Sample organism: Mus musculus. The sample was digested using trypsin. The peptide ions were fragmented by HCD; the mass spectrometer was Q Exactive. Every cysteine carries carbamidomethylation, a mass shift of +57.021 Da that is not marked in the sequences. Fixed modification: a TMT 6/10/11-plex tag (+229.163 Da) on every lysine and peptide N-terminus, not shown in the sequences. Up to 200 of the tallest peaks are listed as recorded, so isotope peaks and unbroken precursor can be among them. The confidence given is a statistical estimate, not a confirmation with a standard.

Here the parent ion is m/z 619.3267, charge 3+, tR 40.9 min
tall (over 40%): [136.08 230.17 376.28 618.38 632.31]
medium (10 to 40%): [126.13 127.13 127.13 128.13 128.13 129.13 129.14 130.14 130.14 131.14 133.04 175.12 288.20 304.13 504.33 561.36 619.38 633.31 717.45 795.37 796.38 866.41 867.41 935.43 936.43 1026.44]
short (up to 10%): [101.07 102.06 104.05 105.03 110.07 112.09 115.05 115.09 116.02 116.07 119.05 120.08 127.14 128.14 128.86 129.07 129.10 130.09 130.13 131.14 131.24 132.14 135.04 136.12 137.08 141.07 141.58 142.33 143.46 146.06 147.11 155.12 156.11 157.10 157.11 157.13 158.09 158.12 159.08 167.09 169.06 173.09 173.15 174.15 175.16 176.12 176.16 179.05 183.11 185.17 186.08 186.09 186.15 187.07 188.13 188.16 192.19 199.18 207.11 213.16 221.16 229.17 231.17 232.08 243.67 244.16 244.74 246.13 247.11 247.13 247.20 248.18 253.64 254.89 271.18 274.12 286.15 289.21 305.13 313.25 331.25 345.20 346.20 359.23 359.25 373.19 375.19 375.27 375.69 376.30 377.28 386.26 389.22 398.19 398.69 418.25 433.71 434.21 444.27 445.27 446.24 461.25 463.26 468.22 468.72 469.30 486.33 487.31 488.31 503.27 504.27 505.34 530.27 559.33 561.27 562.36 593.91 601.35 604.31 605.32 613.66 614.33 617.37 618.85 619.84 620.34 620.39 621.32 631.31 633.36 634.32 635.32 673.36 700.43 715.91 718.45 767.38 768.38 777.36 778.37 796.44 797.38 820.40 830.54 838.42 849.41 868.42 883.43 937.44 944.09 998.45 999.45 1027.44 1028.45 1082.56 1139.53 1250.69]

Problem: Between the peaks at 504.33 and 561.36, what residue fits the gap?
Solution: Delta = 57.03; match: glycine (G) (residue mass 57.02).

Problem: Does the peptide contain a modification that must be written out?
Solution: No, none to report.

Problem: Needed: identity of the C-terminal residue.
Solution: K, lysine.

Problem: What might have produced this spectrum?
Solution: DTGEYACLVGGQK, probability 99%

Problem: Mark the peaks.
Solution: 101.07 imm Q, 102.06 imm E, 115.05 int. GG, 126.13 reporter, 127.13 reporter, 127.13 reporter, 127.14 reporter, 128.13 reporter, 128.13 reporter, 128.14 reporter, 129.10 int. VG-CO, 129.13 reporter, 129.14 reporter, 130.13 reporter, 130.14 reporter, 130.14 reporter, 131.14 reporter, 131.14 reporter, 132.14 reporter M+1, 133.04 imm C(cam), 136.08 imm Y, 137.08 imm Y M+1, 141.07 int. TG-H2O, 157.10 int. VG, 158.09 int. GQ-CO, 159.08 int. TG, 169.06 int. GE-H2O, 185.17 int. LV-CO, 186.09 int. GQ, 187.07 int. GE, 213.16 int. LV, 230.17 cleaved tag, 231.17 cleaved tag M+1, 232.08 int. AC, 244.16 y2-NH3++, 246.13 int. CL-CO, 247.13 int. CL-CO M+1, 274.12 int. CL, 345.20 b1+, 346.20 b1+ M+1, 359.23 y5++, 359.25 y1-NH3+, 373.19 int. CLV, 376.28 y1+, 377.28 y1+ M+1, 418.25 a2+, 446.24 b2+, 486.33 y2-H2O+, 487.31 y2-NH3+, 488.31 y2-NH3+ M+1, 503.27 b3+, 504.27 b3+ M+1, 504.33 y2+, 505.34 y2+ M+1, 561.36 y3+, 562.36 y3+ M+1, 601.35 y4-NH3+, 604.31 a4+, 605.32 a4+ M+1, 632.31 b4+, 633.31 b4+ M+1, 634.32 b4+ M+2, 635.32 b4+ M+3, 700.43 y5-NH3+, 717.45 y5+, 718.45 y5+ M+1, 767.38 a5+, 768.38 a5+ M+1, 777.36 b5-H2O+, 778.37 b5-H2O+ M+1, 795.37 b5+, 796.38 b5+ M+1, 797.38 b5+ M+2, 830.54 y6+, 838.42 a6+, 866.41 b6+, 867.41 b6+ M+1, 868.42 b6+ M+2, 998.45 a7+, 999.45 a7+ M+1, 1026.44 b7+, 1027.44 b7+ M+1, 1028.45 b7+ M+2, 1139.53 b8+